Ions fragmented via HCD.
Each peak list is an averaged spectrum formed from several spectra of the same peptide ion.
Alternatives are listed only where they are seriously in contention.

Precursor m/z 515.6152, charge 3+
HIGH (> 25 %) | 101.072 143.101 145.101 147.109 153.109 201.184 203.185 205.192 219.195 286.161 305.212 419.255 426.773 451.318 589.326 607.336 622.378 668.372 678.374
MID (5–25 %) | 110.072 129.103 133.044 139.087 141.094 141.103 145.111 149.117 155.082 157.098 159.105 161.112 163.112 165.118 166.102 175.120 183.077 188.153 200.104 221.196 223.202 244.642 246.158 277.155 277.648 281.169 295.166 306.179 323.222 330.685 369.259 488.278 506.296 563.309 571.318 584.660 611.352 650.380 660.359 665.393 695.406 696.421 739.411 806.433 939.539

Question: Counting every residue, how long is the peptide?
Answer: 9 residues.

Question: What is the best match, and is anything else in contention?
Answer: (itraq8)-NSTAQAGC(cam)K(itraq8)
How sure: secure, 99%

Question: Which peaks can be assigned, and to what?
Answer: {"Imm-Q": 101.072, "Imm-C(cam)": 133.044, "whole tag": 305.212, "y2^2": 306.179, "b1": 419.255, "y1": 451.318, "b2-H2O": 488.278, "b3-H2O": 589.326, "b3": 607.336, "y2": 611.352, "a4": 650.380, "b4-H2O": 660.359, "y3": 668.372, "b4": 678.374, "y4": 739.411, "b5": 806.433}

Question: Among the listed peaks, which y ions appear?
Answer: y1, y2, y3 and y4.

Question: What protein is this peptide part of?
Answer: Selenide, water dikinase (selD, P16456), residues 165 to 173.

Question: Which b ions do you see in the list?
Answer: b1, b3, b4 and b5.

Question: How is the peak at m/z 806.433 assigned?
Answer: The annotation at m/z 806.433 is b5, which stands for the first 5 residues (NSTAQ), charge 1+.